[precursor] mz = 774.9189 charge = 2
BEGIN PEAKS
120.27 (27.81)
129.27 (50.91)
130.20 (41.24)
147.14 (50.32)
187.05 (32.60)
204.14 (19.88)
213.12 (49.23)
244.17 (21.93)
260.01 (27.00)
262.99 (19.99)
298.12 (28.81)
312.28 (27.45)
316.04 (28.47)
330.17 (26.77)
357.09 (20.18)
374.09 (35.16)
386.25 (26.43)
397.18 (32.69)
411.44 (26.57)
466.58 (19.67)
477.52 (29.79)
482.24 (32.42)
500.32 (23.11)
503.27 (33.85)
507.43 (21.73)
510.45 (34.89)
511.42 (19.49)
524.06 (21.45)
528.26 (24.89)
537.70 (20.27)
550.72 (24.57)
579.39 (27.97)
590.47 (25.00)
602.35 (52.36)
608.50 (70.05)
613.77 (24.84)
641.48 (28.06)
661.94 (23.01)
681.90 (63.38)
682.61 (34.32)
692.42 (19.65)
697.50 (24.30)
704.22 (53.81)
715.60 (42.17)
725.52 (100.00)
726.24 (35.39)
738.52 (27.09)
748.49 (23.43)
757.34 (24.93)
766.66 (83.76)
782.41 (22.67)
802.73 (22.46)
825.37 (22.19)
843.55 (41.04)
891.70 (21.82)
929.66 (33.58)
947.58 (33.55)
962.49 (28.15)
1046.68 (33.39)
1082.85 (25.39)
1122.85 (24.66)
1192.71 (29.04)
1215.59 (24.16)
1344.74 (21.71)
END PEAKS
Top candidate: VSFDEQKLVENIK - high
PTMs: none; Chemical formula: C69H113N17O23; Calculated mass: 1547.8195 Da; Mass error: +2.4 ppm; Intensity explained: 37%; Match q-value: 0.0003; Source protein: Large ribosomal subunit protein uL1 (rplA, A9W8M1); Position in protein: 178-190; Residues whose order the peaks leave open: D4-Q6
Matched peaks: y12^2+ = 725.52, y10^2+ = 608.50, y11^2+ = 681.90, y5 = 602.35, y1 = 147.14, y6 = 715.60, y7 = 843.55, y3 = 374.09, y4 = 503.27, b8 = 947.58, b9 = 1046.68, b2 = 187.05, b3-18 = 316.04, immonium F = 120.27, y2 = 260.01, y6-18 = 697.50, y10 = 1215.59, y11-18 = 1344.74, b9^2+ = 524.06

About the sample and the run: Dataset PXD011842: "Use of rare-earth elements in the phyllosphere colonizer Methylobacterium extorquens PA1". Sample: Methylorubrum extorquens PA1. Sample details: strain: PA1; material: bacterial cells. The peptides come from proteins digested with trypsin. Instrument: Orbitrap Fusion, HCD. Fragment tolerance: 0.5 m/z.